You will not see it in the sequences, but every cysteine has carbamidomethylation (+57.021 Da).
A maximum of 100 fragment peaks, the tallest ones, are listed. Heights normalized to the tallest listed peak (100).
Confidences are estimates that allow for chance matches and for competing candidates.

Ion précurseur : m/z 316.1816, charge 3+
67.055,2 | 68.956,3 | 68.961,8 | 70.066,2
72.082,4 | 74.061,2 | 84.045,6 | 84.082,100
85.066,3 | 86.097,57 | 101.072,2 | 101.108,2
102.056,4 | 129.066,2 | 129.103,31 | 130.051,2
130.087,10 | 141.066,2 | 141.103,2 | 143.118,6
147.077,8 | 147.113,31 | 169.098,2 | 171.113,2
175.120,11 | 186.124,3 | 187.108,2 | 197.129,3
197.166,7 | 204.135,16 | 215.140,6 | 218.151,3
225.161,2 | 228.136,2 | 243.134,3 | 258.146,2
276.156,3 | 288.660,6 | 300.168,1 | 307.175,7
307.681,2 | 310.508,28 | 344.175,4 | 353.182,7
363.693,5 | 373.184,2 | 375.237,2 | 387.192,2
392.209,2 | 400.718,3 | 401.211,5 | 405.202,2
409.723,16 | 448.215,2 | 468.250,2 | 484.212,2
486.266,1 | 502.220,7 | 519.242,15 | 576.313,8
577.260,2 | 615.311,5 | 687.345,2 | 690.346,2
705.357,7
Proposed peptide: KIETRDGK [confident, 99%]
Modified residues: none | Molecular formula: C39H71N13O14 | Monoisotopic mass: 945.5243 Da | Precursor error: -1.4 ppm | Intensity explained: 73% | Backbone bonds with an ion: 5 of 7 | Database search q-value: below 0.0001 | Organism: Mus musculus | Neutral mass: 945.523 Da | Residues the ladder does not order: T4-D6
Assignments: [(74.061, "y1++"), (84.045, "imm(E-H2O)"), (84.082, "imm(K-NH3)"), (86.097, "imm(L/I)"), (101.108, "a1+"), (102.056, "imm(E)"), (129.103, "y1-H2O+"), (130.087, "y1-NH3+"), (147.113, "y1+"), (186.124, "y2-H2O+"), (187.108, "y2-NH3+"), (204.135, "y2+"), (215.140, "internal IE-CO"), (225.161, "b2-NH3+"), (243.134, "internal IE"), (288.660, "y5++"), (310.508, "precursor-NH3+++"), (344.175, "y6-H2O++"), (353.182, "y6++"), (363.693, "b6-NH3++"), (373.184, "internal TRD"), (392.209, "b7-NH3++"), (400.718, "b7++"), (401.211, "y7-NH3++"), (409.723, "y7++"), (576.313, "y5+"), (687.345, "y6-H2O+"), (705.357, "y6+")]

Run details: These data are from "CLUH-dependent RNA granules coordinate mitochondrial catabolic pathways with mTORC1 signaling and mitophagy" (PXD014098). The sample is from Mus musculus. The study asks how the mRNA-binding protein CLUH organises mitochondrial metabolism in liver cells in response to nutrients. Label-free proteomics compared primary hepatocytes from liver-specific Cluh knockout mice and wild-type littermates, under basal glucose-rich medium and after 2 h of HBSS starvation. Recorded for this sample: material: primary hepatocytes; genotype: liver-specific Cluh knockout. Protease used: trypsin. MS2 spectra: HCD, acquired on Q Exactive.